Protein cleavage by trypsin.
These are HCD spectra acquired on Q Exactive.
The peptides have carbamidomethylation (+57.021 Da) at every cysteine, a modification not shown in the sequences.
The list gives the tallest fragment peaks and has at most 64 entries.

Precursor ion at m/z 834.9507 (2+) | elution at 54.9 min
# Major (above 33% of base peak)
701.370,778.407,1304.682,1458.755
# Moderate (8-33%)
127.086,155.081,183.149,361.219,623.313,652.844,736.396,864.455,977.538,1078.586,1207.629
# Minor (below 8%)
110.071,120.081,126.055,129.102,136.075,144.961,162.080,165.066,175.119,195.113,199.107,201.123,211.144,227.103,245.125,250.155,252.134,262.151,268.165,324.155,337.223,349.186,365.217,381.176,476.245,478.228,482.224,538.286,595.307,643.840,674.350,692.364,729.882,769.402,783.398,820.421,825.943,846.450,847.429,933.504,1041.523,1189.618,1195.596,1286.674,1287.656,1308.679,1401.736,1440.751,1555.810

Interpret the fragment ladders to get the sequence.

Neutral mass 1667.887 Da (precursor m/z 834.9507, 2+).

We read the y series from the C-terminus, starting from water plus a proton (19.018):
y1 175.119: +156.101 = R
y2 262.151: +87.032 = S
y3 361.219: +99.068 = V
y4 476.245: +115.026 = D
y5 623.313: +147.068 = F
y6 736.396: +113.083 = L/I
y7 864.455: +128.059 = Q
y8 977.538: +113.083 = L/I
y9 1078.586: +101.048 = T
y10 1207.629: +129.043 = E
y11 1304.682: +97.053 = P
y12 1401.736: +97.054 = P
y13 1458.755: +57.019 = G
y14 1555.810: +97.055 = P
Gap between the last y ion and the whole peptide (MH+): 113.08 = L/I

b ions, from the N-terminus, starting at a proton (1.007):
b2 211.144: +210.137 = a gap that may be L/I + P (this step gives no order)
b3 268.165: +57.021 = G
b4 365.217: +97.052 = P
b 692.364: +327.147 = an unassigned stretch
b 933.504: +241.140 = a gap that may be L/I + Q (this step gives no order)
b 1308.679: +375.175 = an unassigned stretch
Delta mass, final b ion to full peptide (MH+ minus water): 342.20 = an unassigned stretch

The matching sequence is IPGPPETLQIFDVSR, which has a calculated mass of 1667.888 Da. The steps do not tell L from I, so the letters chosen there are not shown by the ladders.

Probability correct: 0.99
Peaks accounted for:
120.081,Imm-F
127.086,int PG-CO
155.081,int PG
175.119,y1
183.149,a2
195.113,int PP
199.107,int PE-CO
211.144,b2
227.103,int PE
245.125,y2-NH3
250.155,b3-H2O
252.134,int PGP
262.151,y2
268.165,b3
324.155,int PPE
337.223,a4
349.186,int PGPP
361.219,y3
365.217,b4
381.176,int GPPE
476.245,y4
478.228,int PGPPE
538.286,int PPETL
595.307,y10-H2O++
623.313,y5
643.840,y11-H2O++
652.844,y11++
674.350,b7-H2O
692.364,b7
701.370,y12++
729.882,y13++
736.396,y6
769.402,y14-H2O++
778.407,y14++
825.943,p-H2O++
846.450,y7-H2O
847.429,y7-NH3
864.455,y7
933.504,b9
977.538,y8
1078.586,y9
1189.618,y10-H2O
1207.629,y10
1286.674,y11-H2O
1287.656,y11-NH3
1304.682,y11
1308.679,b12
1401.736,y12
1440.751,y13-H2O
1458.755,y13
1555.810,y14